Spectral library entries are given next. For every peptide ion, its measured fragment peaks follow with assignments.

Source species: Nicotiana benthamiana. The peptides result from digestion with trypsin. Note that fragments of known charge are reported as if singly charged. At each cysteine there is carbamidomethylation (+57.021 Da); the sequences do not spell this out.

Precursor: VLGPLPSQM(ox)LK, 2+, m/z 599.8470
	120.080 ... 4
	127.087 ... 7
	128.107 ... 6
	129.102 ... 6 y1-H2O+
	133.043 ... 7
	136.076 ... 5
	141.102 ... 8
	147.113 ... 6 y1+
	155.081 ... 24
	169.097 ... 14
	173.128 ... 3
	175.119 ... 7
	183.149 ... 10
	185.165 ... 30 a2+
	187.144 ... 3
	201.123 ... 3
	211.144 ... 6
	213.160 ... 12 b2+
	215.139 ... 3
	230.059 ... 3
	233.128 ... 4
	240.134 ... 3
	240.171 ... 6
	244.165 ... 5
	258.145 ... 4
	263.139 ... 6
	268.165 ... 17 internal-LGP
	270.181 ... 3 b3+
	343.234 ... 3 y3-CH4SO+
	353.255 ... 4
	373.081 ... 3
	390.108 ... 4
	419.240 ... 11
	429.245 ... 4
	452.323 ... 4
	582.304 ... 8
	622.321 ... 3 y5+
	627.382 ... 9
	652.367 ... 3
	655.377 ... 16 y6-CH4SO+
	696.345 ... 13
	713.309 ... 3
	714.312 ... 5
	719.375 ... 100 y6+
	768.456 ... 3 y7-CH4SO+
	774.417 ... 3
	809.430 ... 7
	827.397 ... 6
	832.458 ... 8 y7+
	841.438 ... 3
	865.516 ... 3 y8-CH4SO+
	868.490 ... 6
	922.536 ... 11 y9-CH4SO+
	924.462 ... 3
	929.510 ... 15 y8+
	932.486 ... 9
	955.520 ... 3
	986.532 ... 42 y9+
	997.498 ... 7
	1031.554 ... 4
	1038.496 ... 5
	1084.534 ... 8
	1099.617 ... 3 y10+
	1180.514 ... 3
Confidence: 99%

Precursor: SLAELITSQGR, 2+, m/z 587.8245
	101.071 ... 12 imm Q
	102.055 ... 7 imm E
	110.071 ... 11
	120.081 ... 36
	128.107 ... 49
	129.102 ... 24
	130.086 ... 10
	136.076 ... 33
	141.102 ... 7
	143.118 ... 12
	147.113 ... 20
	159.092 ... 18
	173.128 ... 83 a2+
	175.119 ... 33 y1+
	183.149 ... 10
	185.128 ... 7 internal-LA
	185.165 ... 19
	187.144 ... 9 internal-IT-CO
	199.180 ... 17 internal-LI-CO
	201.087 ... 25 internal-AE
	201.123 ... 65 b2+
	213.160 ... 11
	215.139 ... 9 internal-IT
	227.175 ... 11 internal-LI
	232.140 ... 9 y2+
	244.165 ... 8 a3+
	249.160 ... 8
	271.176 ... 8
	272.160 ... 30 b3+
	291.170 ... 27
	314.171 ... 21 internal-LAE
	319.165 ... 12
	346.180 ... 8
	360.199 ... 10 y3+
	383.191 ... 9 b4-H2O+
	390.169 ... 7
	401.203 ... 26 b4+
	401.287 ... 12
	433.208 ... 17
	444.220 ... 20
	447.231 ... 23 y4+
	459.264 ... 14
	496.276 ... 8 b5-H2O+
	504.246 ... 15
	514.287 ... 12 b5+
	529.309 ... 9
	548.278 ... 100 y5+
	558.334 ... 27
	607.284 ... 13
	661.362 ... 95 y6+
	671.419 ... 27
	742.452 ... 32
	774.447 ... 73 y7+
	777.392 ... 7
	832.488 ... 9
	855.463 ... 9
	856.500 ... 60
	876.443 ... 12
	890.475 ... 10
	903.490 ... 49 y8+
	974.526 ... 73 y9+
	1019.564 ... 8
	1044.577 ... 27
	1138.555 ... 11
Confidence: 99%